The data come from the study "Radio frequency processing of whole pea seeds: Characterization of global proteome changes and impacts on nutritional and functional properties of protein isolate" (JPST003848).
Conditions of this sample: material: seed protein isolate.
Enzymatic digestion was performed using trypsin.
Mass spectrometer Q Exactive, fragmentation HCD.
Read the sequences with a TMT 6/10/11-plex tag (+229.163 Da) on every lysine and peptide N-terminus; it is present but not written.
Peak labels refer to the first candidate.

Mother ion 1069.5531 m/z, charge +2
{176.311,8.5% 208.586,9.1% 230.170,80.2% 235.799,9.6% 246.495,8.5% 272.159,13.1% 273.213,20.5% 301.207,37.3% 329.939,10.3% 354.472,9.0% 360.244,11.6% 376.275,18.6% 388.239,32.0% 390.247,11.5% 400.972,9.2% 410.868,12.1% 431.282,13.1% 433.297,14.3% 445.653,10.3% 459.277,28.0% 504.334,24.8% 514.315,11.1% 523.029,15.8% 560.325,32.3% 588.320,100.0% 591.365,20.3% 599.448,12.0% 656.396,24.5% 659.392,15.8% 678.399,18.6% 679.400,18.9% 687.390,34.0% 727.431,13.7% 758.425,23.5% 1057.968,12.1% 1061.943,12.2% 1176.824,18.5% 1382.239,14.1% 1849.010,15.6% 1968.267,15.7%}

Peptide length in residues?
The peptide has 19 residues.

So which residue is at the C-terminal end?
It is lysine (K).

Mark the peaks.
{"588.320": "b4", "230.170": "intact tag", "301.207": "b1", "687.390": "b5", "560.325": "a4", "388.239": "b2", "459.277": "b3", "504.334": "y3", "758.425": "b6", "273.213": "a1", "591.365": "y4", "678.399": "y5", "376.275": "y1", "659.392": "a5", "433.297": "y2", "431.282": "a3", "360.244": "a2"}

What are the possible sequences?
ASAEVASGPDSTSASSAGK
Estimated probability: 99%

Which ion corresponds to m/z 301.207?
The identity of the m/z 301.207 peak is b1: the first residue (A), charge 1+.

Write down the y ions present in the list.
y1, y2, y3, y4 and y5.